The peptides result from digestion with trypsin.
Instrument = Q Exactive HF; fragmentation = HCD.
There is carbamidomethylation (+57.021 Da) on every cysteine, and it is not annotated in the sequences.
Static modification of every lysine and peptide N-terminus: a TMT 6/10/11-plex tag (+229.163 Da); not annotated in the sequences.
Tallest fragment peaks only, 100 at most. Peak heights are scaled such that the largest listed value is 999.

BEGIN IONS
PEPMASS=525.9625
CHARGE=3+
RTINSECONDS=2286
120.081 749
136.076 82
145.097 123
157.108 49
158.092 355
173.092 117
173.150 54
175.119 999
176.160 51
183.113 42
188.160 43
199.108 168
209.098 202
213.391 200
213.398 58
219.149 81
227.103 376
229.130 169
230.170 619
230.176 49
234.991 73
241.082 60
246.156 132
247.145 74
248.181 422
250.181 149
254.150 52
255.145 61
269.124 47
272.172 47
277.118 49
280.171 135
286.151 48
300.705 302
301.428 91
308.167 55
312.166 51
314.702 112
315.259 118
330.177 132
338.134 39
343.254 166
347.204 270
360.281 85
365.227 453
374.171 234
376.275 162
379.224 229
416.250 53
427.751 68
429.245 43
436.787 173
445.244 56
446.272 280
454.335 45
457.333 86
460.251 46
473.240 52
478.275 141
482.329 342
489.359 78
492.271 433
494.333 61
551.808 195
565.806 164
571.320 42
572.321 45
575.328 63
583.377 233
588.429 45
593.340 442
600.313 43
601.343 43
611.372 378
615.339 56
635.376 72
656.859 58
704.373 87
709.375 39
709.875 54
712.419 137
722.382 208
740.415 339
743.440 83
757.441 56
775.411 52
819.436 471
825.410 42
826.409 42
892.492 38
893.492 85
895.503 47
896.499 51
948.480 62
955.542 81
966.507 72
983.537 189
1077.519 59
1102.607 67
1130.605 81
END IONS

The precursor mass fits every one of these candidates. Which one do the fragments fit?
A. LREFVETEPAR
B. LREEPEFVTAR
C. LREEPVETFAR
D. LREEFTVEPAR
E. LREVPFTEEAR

LREEPEFVTAR, choice B.

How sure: secure, 99%
Fragment assignments: {"y(1)": 175.119, "y(2)": 246.156, "y(3)": 347.204, "y(4)": 446.272, "y(5)": 593.340, "y(6)": 722.382, "y(7)": 819.436, "y(8)": 948.480, "y(9)": 1077.519, "b(1)": 343.254, "b(2)(2+)": 250.181, "b(3)(2+)": 314.702, "b(4)": 757.441, "b(4)(2+)": 379.224, "b(5)(2+)": 427.751, "b(6)": 983.537, "b(6)(2+)": 492.271, "b(7)": 1130.605, "b(7)(2+)": 565.806, "b(8)(2+)": 615.339, "y(1)-H2O": 157.108, "y(1)-NH3": 158.092, "y(2)-NH3": 229.130, "y(3)-NH3": 330.177, "y(4)-NH3": 429.245, "y(5)-H2O": 575.328, "y(6)-H2O": 704.373, "b(2)-NH3": 482.329, "b(3)-NH3": 611.372, "b(4)-NH3": 740.415, "b(6)-NH3": 966.507, "b(9)-H2O(2+)": 656.859, "a(1)": 315.259, "a(6)": 955.542, "a(7)": 1102.607, "int(TA-CO)": 145.097, "int(TA)": 173.092, "int(EP-CO)": 199.108, "int(FV-CO)": 219.149, "int(EP)": 227.103, "int(FV)": 247.145, "int(EF)": 277.118, "int(RE)": 286.151, "int(PEF)": 374.171, "int(PEFV)": 473.240, "F immonium": 120.081, "cleaved tag": 230.170}